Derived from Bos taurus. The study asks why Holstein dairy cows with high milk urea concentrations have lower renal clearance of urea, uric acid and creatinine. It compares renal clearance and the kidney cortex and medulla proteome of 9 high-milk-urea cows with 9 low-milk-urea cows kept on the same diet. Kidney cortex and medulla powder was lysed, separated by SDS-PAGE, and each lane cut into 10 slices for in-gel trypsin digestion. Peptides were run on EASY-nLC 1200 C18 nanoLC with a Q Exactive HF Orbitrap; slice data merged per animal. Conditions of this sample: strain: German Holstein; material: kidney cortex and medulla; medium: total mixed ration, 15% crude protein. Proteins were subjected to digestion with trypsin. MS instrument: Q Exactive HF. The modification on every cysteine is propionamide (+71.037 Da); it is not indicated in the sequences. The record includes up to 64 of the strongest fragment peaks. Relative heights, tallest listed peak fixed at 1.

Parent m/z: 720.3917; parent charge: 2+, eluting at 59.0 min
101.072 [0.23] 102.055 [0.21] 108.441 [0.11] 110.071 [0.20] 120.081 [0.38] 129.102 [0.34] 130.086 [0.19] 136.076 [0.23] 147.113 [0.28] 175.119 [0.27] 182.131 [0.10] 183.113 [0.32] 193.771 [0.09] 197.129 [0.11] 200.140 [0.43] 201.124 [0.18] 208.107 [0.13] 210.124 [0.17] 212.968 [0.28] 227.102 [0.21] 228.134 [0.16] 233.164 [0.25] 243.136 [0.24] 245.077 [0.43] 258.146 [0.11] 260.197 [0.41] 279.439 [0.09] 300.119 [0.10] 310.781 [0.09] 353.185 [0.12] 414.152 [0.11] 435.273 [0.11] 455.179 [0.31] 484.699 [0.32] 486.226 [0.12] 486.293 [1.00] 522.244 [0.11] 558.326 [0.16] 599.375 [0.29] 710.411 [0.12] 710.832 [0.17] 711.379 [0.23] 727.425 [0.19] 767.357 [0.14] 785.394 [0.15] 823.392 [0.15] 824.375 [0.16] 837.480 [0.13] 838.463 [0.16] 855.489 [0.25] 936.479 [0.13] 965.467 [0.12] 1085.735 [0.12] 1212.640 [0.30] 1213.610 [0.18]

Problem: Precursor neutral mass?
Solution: 1438.769 Da, from (m/z − 1.00728) × 2.

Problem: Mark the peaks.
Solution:
| m/z | ion |
|---|---|
| 101.072 | a1 |
| 102.055 | imm(E) |
| 129.102 | y1-H2O |
| 130.086 | y1-NH3 |
| 147.113 | y1 |
| 200.140 | a2 |
| 210.124 | b2-H2O |
| 227.102 | internal PE |
| 228.134 | b2 |
| 243.136 | internal EL |
| 245.077 | internal DE |
| 260.197 | y2 |
| 455.179 | b4-NH3 |
| 486.293 | y4 |
| 599.375 | y5 |
| 710.411 | y6-NH3 |
| 711.379 | precursor-H2O++ |
| 727.425 | y6 |
| 823.392 | b7-H2O |
| 824.375 | b7-NH3 |
| 837.480 | y7-H2O |
| 838.463 | y7-NH3 |
| 855.489 | y7 |
| 936.479 | b8-H2O |
| 1212.640 | y10 |

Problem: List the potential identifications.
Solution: {"QVDELQQLPELK": 0.99}

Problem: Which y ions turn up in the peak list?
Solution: y1, y2, y4, y5, y6, y7 and y10.